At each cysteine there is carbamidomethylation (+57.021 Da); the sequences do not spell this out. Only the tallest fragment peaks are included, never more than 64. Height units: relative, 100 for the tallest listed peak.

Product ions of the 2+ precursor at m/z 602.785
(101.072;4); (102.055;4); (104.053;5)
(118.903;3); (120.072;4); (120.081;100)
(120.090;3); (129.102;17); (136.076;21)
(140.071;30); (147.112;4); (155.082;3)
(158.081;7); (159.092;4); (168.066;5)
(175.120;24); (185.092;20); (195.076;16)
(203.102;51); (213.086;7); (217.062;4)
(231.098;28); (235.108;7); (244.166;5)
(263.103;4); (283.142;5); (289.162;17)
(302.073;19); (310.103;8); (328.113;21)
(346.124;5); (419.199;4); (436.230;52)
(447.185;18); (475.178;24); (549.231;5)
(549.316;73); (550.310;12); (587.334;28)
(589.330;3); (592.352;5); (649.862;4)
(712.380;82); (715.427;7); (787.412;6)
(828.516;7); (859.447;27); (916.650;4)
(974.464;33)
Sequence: ETDFYLFNR
Estimated confidence: very high, 99%
Modifications: none
Elemental formula: C56H77N13O17
Explained intensity: 69%
Cleavages seen: 7 of 8
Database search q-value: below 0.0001
Protein's organism: Liquorilactobacillus hordei
Annotation: 175.120 -> y1; 289.162 -> y2; 436.230 -> y3; 549.316 -> y4; 712.380 -> y5; 859.447 -> y6; 974.464 -> y7; 231.098 -> b2; 346.124 -> b3; 419.199 -> y3-NH3; 213.086 -> b2-H2O; 328.113 -> b3-H2O; 475.178 -> b4-H2O; 102.055 -> a1; 203.102 -> a2; 235.108 -> int DF-CO; 263.103 -> int DF; 120.081 -> imm F; 136.076 -> imm Y

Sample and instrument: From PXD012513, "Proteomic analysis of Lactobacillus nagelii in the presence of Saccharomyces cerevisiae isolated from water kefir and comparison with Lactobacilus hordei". Enzymatic digestion was performed using trypsin. The spectra come from Q Exactive HF, and fragmentation was by HCD.